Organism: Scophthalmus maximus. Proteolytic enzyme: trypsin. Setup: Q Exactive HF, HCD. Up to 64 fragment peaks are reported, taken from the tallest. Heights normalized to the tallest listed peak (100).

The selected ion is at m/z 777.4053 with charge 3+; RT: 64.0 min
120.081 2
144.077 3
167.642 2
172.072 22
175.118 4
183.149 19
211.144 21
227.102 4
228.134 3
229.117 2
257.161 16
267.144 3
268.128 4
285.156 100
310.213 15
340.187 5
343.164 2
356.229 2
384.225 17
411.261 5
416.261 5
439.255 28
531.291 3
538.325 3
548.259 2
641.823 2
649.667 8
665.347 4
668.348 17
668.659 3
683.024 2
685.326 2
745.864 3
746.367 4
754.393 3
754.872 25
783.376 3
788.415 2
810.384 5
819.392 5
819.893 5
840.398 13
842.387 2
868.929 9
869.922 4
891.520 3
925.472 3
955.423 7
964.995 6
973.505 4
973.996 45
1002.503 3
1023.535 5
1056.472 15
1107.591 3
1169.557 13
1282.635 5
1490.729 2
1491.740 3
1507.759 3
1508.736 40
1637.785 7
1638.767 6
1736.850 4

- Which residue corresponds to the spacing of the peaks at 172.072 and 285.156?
  The separation is 113.084, consistent with leucine or isoleucine (L/I) at residue mass 113.084.

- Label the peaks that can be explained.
  y1 +R at 175.12 | y3 +LQ at 416.26 | y4 +D at 531.29 | y5 +H at 668.35 | y6 +N[+0.9840] at 783.38 | y7 +G at 840.40 | y8 +D at 955.42 | y9 +T at 1056.47 | y10 +L at 1169.56 | y11 +I at 1282.64 | y11^2 at 641.82 | y13 +PE at 1508.74 | y13^2 at 754.87 | y14 +E at 1637.79 | y14^2 at 819.39 | y15 +V at 1736.85 | y15^2 at 868.93 | y16^2 +I at 925.47 | y17^2 +P at 974.00 | y18^2 +V at 1023.54 | b2 +NG at 172.07 | b3 +L at 285.16 | b4 +V at 384.23 | y13-H2O at 1490.73 | y13-H2O^2 at 745.86 | y14-H2O^2 at 810.38 | y17-H2O^2 at 965.00 | b3-H2O at 267.14 | b3-NH3 at 268.13 | a2 at 144.08 | a3 at 257.16 | a4 at 356.23 | int. PI-CO at 183.15 | int. PI at 211.14 | int. EP at 227.10 | int. VE at 229.12 | int. LVP at 310.21 | int. PEI at 340.19 | int. PIVE at 439.26 | int. PIVEPE at 665.35 | y13-H2O^2 13C at 746.37 | y14^2 13C at 819.89 | y13-H2O 13C at 1491.74

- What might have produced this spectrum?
  NGLVPIVEPEILTDGN[+0.9840]HDLQR
Reliability: confident